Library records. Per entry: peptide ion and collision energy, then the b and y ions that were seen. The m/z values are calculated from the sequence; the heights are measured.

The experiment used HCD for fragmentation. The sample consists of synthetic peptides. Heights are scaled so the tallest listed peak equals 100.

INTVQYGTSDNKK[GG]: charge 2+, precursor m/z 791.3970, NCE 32
228.13 = 66 <b2+>
329.18 = 79 <b3+>
389.25 = 20 <y2+>
428.25 = 8 <b4+>
503.29 = 24 <y3+>
556.31 = 5 <b5+>
577.78 = 3 <y9++>
618.32 = 11 <y4+>
705.35 = 24 <y5+>
806.40 = 20 <y6+>
863.42 = 94 <y7+>
1026.49 = 100 <y8+>
1154.54 = 47 <y9+>
1253.61 = 23 <y10+>
1354.66 = 17 <y11+>

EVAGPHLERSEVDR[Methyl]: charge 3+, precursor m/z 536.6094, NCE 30
189.13 = 7 <y1+>
229.12 = 7 <b2+>
388.21 = 2 <y6++>
403.23 = 2 <y3+>
452.73 = 4 <y7++>
509.27 = 13 <y8++>
577.80 = 9 <y9++>
626.33 = 26 <y10++>
654.84 = 40 <y11++>
690.35 = 100 <y12++>
739.89 = 5 <y13++>

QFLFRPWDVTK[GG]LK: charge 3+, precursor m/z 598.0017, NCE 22
147.11 = 3 <y1+>
260.20 = 6 <y2+>
276.13 = 15 <b2+>
302.19 = 5 <y4++>
346.70 = 1 <b5++>
351.73 = 7 <y5++>
389.22 = 4 <b3+>
409.24 = 2 <y6++>
502.33 = 11 <y3+>
550.81 = 13 <y8++>
595.31 = 1 <b9++>
603.38 = 40 <y4+>
628.86 = 62 <y9++>
702.39 = 100 <y10++>
758.94 = 97 <y11++>
817.48 = 11 <y6+>
832.47 = 13 <y12++>
1100.61 = 3 <y8+>

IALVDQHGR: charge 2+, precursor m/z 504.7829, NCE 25
175.12 = 2 <y1+>
185.13 = 51 <b2+>
232.14 = 7 <y2+>
298.21 = 34 <b3+>
306.65 = 4 <y5++>
356.18 = 15 <y6++>
369.20 = 9 <y3+>
397.28 = 5 <b4+>
412.72 = 100 <y7++>
448.24 = 64 <y8++>
497.26 = 19 <y4+>
512.31 = 4 <b5+>
612.28 = 65 <y5+>
711.35 = 60 <y6+>
777.43 = 3 <b7+>
824.44 = 50 <y7+>
895.47 = 16 <y8+>

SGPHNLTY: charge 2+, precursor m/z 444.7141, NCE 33
145.06 = 7 <b2+>
182.08 = 100 <y1+>
242.11 = 1 <b3+>
247.11 = 2 <b5++>
283.13 = 21 <y2+>
303.65 = 2 <b6++>
354.18 = 4 <b7++>
379.17 = 16 <b4+>
493.22 = 47 <b5+>
606.30 = 44 <b6+>
647.31 = 2 <y5+>
707.35 = 13 <b7+>
744.37 = 1 <y6+>

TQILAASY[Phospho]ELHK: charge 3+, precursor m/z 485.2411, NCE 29
147.11 = 23 <y1+>
230.11 = 100 <b2+>
284.17 = 20 <y2+>
343.20 = 20 <b3+>
385.17 = 5 <y5++>
397.26 = 10 <y3+>
428.68 = 26 <y6++>
464.20 = 38 <y7++>
499.72 = 49 <y8++>
526.30 = 4 <y4+>
527.32 = 4 <b5+>
556.26 = 33 <y9++>
612.80 = 17 <y10++>
769.33 = 29 <y5+>
856.36 = 79 <y6+>
927.40 = 71 <y7+>
998.43 = 96 <y8+>
1111.52 = 15 <y9+>

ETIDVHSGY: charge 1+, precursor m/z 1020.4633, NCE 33
182.08 = 3 <y1+>
231.10 = 6 <b2+>
326.13 = 4 <y3+>
344.18 = 2 <b3+>
459.21 = 34 <b4+>
463.19 = 100 <y4+>
558.28 = 16 <b5+>
562.26 = 22 <y5+>
695.34 = 33 <b6+>
782.37 = 17 <b7+>
790.37 = 3 <y7+>
839.39 = 5 <b8+>
891.42 = 2 <y8+>

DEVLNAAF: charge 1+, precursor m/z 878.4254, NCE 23
237.12 = 2 <y2+>
245.08 = 5 <b2+>
308.16 = 2 <y3+>
344.15 = 31 <b3+>
422.20 = 16 <y4+>
457.23 = 20 <b4+>
535.29 = 17 <y5+>
571.27 = 20 <b5+>
634.36 = 5 <y6+>
642.31 = 100 <b6+>
713.35 = 64 <b7+>

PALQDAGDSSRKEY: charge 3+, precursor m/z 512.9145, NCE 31
169.10 = 79 <b2+>
182.08 = 15 <y1+>
282.18 = 20 <b3+>
311.12 = 1 <y2+>
341.68 = 2 <y5++>
385.20 = 44 <y6++>
410.24 = 12 <b4+>
439.22 = 3 <y3+>
442.71 = 5 <y7++>
471.22 = 14 <y8++>
506.74 = 48 <y9++>
525.27 = 37 <b5+>
564.25 = 35 <y10++>
595.32 = 3 <y4+>
596.30 = 3 <b6+>
613.81 = 5 <b12++>
628.28 = 49 <y11++>
653.33 = 2 <b7+>
678.33 = 10 <b13++>
682.35 = 8 <y5+>
684.82 = 100 <y12++>
720.34 = 88 <y13++>
768.35 = 9 <b8+>
769.38 = 21 <y6+>
884.41 = 8 <y7+>
941.43 = 24 <y8+>
1012.47 = 12 <y9+>
1127.50 = 21 <y10+>
1255.55 = 3 <y11+>

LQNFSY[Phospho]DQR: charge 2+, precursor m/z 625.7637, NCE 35
175.12 = 34 <y1+>
242.15 = 43 <b2+>
303.18 = 100 <y2+>
356.19 = 10 <b3+>
418.20 = 7 <y3+>
448.17 = 3 <y6++>
661.23 = 18 <y4+>
748.27 = 51 <y5+>
895.33 = 34 <y6+>
1009.38 = 76 <y7+>

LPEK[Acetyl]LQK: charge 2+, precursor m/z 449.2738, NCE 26
147.11 = 3 <y1+>
211.14 = 2 <b2+>
275.17 = 1 <y2+>
388.26 = 2 <y3+>
392.73 = 100 <y6++>
510.29 = 4 <b4+>
558.36 = 4 <y4+>
623.38 = 2 <b5+>
687.40 = 13 <y5+>
751.43 = 2 <b6+>
784.46 = 28 <y6+>

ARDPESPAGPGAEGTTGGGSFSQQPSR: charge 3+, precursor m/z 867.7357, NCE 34
175.12 = 19 <y1+>
228.15 = 9 <b2+>
262.15 = 7 <y2+>
343.17 = 32 <b3+>
359.20 = 82 <y3+>
441.21 = 8 <b9++>
487.26 = 23 <y4+>
518.25 = 18 <b11++>
553.76 = 12 <b12++>
554.26 = 11 <y11++>
569.27 = 34 <b5+>
615.32 = 20 <y5+>
656.30 = 51 <b6+>
702.35 = 53 <y6+>
753.35 = 6 <b7+>
824.39 = 52 <b8+>
849.42 = 47 <y7+>
881.41 = 94 <b9+>
936.45 = 23 <y8+>
993.47 = 24 <y9+>
1035.49 = 18 <b11+>
1050.50 = 45 <y10+>
1106.52 = 21 <b12+>
1107.52 = 100 <y11+>
1208.57 = 59 <y12+>
1235.57 = 27 <b13+>
1292.59 = 19 <b14+>
1309.61 = 15 <y13+>
1366.63 = 44 <y14+>
1495.68 = 16 <y15+>